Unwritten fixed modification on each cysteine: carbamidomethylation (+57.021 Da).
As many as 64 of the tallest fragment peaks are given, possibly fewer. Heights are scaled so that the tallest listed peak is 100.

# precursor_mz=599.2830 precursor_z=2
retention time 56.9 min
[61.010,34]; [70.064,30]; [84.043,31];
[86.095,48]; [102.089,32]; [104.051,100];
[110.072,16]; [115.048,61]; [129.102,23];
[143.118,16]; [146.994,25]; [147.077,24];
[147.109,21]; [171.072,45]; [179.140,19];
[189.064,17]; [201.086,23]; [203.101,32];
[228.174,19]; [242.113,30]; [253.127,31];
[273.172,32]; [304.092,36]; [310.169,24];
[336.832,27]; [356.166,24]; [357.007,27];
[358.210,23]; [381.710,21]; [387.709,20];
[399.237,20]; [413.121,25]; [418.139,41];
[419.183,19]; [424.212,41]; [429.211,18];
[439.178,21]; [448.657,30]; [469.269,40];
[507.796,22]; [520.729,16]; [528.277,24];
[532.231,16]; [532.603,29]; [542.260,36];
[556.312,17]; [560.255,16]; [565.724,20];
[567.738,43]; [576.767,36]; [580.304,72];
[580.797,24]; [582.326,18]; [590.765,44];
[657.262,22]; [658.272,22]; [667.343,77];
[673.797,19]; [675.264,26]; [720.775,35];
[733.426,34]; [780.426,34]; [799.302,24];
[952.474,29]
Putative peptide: [+43.0058]-AMGDLSGVNYK
Confidence: highly likely
Modified residues: carbamylation on the N-terminus | Elemental formula: C50H80N14O18S | Calculated monoisotopic mass: 1196.5496 Da | Precursor error: +1.6 ppm | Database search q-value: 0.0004 | From protein: Small ribosomal subunit protein uS12 (rps12, I3R1G7) | Location: 110-120 | Measured neutral mass: 1196.551 Da | Residues whose order the peaks leave open: G3-D4, N9-K11
Ion assignments: 104.051: imm M, 667.343: y6, 580.304: y5, 115.048: b1, 86.095: imm L/I, 590.765: precursor-NH3^2, 418.139: b4, 424.212: y3, 542.260: y10^2, 780.426: y7, 952.474: y9, 675.264: b7, 129.102: y1-H2O, 657.262: b7-H2O, 381.710: y7-H2O^2

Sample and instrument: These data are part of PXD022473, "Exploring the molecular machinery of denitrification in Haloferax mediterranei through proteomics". The sample originates from Haloferax mediterranei ATCC 33500. The sample: strain: R-4 (ATCC 33500); material: membrane fraction (detergent micelles); genotype: wild type; treatment: anaerobic with 50 mM nitrate (denitrifying); time: 6 days anaerobic incubation; medium: 20% salt water with 0.5% yeast extract; extract: Triton X-100 solubilised membrane proteins; method: reversed-phase peptide LC, positive ESI QTOF, Auto MS/MS. Digest: trypsin. Peptide fragmentation: CID.